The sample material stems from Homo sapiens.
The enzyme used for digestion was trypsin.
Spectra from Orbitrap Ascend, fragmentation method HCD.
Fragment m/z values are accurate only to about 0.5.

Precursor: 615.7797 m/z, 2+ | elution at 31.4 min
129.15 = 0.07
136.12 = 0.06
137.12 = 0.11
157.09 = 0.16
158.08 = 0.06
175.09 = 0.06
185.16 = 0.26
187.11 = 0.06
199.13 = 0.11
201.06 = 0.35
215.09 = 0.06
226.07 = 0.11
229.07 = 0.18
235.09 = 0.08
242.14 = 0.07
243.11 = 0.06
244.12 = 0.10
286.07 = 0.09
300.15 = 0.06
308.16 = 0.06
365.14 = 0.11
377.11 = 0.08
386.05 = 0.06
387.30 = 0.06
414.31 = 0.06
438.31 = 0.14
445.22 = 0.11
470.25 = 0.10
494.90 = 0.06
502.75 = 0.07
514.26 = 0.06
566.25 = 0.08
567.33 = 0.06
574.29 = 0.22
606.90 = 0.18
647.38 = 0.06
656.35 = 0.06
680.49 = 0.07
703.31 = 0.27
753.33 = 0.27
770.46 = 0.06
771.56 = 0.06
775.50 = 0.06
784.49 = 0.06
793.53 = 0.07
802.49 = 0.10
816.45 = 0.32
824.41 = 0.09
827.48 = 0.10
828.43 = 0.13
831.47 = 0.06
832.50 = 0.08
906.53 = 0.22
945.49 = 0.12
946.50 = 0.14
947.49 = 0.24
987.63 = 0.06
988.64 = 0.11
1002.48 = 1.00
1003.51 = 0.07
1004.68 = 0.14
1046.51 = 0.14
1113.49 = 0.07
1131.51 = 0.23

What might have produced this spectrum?
- VEGELEEMER(+10.01) (99%)

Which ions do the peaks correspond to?
185.16 is y1, 201.06 is a2, 229.07 is b2, 286.07 is b3, 387.30 is a4, 445.22 is y3, 566.25 is y9^2, 574.29 is y4, 606.90 is parent-H2O^2, 703.31 is y5, 816.45 is y6, 945.49 is y7, 1002.48 is y8, 1003.51 is y8 13C, 1046.51 is b9, 1113.49 is y9-H2O, 1131.51 is y9

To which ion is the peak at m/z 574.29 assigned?
m/z 574.29 is y4: the last 4 residues (EMER), charge 1+.